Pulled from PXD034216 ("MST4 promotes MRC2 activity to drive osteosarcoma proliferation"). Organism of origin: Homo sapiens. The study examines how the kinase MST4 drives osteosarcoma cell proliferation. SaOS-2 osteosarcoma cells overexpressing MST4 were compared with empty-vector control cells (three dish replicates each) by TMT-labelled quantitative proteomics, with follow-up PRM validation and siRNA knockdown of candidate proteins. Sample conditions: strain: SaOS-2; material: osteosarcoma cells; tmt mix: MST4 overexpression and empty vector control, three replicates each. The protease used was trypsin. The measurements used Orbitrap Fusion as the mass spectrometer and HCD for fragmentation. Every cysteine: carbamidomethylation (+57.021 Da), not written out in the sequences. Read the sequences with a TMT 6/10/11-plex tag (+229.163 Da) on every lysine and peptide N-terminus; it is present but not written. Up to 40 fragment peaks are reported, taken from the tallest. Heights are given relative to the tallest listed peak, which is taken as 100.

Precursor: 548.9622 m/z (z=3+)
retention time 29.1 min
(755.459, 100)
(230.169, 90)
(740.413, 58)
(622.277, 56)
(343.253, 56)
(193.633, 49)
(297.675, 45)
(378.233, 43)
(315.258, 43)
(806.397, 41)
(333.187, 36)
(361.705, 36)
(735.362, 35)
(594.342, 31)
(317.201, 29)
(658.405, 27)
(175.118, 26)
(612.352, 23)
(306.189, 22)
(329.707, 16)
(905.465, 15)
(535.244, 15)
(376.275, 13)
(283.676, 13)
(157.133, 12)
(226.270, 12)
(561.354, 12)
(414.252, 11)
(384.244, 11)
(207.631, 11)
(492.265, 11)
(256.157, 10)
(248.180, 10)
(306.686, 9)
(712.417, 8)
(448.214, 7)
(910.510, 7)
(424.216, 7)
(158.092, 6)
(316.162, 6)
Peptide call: SPPTQVAISSDSAR
Posterior probability: 0.99
Other candidates: -
PTMs: only the fixed ones
Calculated monoisotopic mass: 1643.8682 Da
Precursor error: -2.1 ppm
Cleavages seen: 11 of 13
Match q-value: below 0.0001
From protein: Coiled-coil domain-containing protein 9B (CCDC9B, Q6ZUT6)
Position in protein: 201-214
Protein's organism: Homo sapiens
Measured neutral mass: 1643.865 Da
Residues the ladder does not order: P3-T4, S12-A13
Peak annotations:
mz,ion
175.12,y1
333.19,y3
448.21,y4
535.24,y5
622.28,y6
735.36,y7
806.40,y8
905.47,y9
317.20,b1
414.25,b2
612.35,b4
740.41,b5
910.51,b7
158.09,y1-NH3
316.16,y3-NH3
594.34,b4-H2O
712.42,a5
424.22,int PPTQ
230.17,whole tag